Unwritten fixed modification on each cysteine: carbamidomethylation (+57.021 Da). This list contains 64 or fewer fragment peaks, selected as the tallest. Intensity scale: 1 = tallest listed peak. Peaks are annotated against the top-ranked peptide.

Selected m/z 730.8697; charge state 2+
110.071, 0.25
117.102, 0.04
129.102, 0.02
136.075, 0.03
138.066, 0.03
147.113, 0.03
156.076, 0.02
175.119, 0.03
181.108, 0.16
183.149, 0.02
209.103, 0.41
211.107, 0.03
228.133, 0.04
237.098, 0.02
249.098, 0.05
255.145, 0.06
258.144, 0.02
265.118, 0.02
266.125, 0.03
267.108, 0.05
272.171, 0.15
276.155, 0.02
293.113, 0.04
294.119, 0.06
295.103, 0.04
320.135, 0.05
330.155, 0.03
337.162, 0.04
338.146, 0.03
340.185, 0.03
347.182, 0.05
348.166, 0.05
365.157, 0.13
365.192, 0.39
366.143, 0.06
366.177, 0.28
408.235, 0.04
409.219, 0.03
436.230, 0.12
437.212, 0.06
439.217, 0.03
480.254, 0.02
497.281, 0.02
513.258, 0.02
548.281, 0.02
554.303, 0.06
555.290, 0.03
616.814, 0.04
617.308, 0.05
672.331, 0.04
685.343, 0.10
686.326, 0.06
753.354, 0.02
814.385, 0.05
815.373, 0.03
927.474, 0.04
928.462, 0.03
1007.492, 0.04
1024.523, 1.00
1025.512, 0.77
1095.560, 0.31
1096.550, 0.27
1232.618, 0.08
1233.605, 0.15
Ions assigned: y9 = 1024.523, internal-HA = 209.103, b3 = 365.192, y10 = 1095.560, immonium H = 110.071, internal-HA-28 = 181.108, y2 = 272.171, b4 = 436.230, y6 = 685.343, y11 = 1232.618, y5 = 554.303, y2-17 = 255.145, y7 = 814.385, b3-17 = 348.166, b3-18 = 347.182, y11^2 = 616.814, y9-17 = 1007.492, internal-QHA = 337.162, b2 = 228.133, y12-17^2 = 672.331, y8 = 927.474, a4 = 408.235, internal-QH = 266.125, b2-17 = 211.107, y1 = 175.119, internal-PLE = 340.185, y4 = 497.281, y10^2 = 548.281, y4-17 = 480.254
First choice: VQHAPLEMGPQPR at M+1 - low or VQ[+0.9840]HAPLEMGPQPR - very low or VQHAPLEMGPQ[+0.9840]PR - very low
Protein match: S-arrestin (SAG, P10523) | Location: 181-193 | Species: Homo sapiens

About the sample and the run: The sample under study is from Homo sapiens. Sample conditions: clinical group: histologically normal; time: adult; material: retina; extract: basic reversed-phase peptide fractionation; method: basic reversed-phase fractionation, LTQ Orbitrap Elite; fraction: 04. For digestion, trypsin was used. Fragmentation: HCD.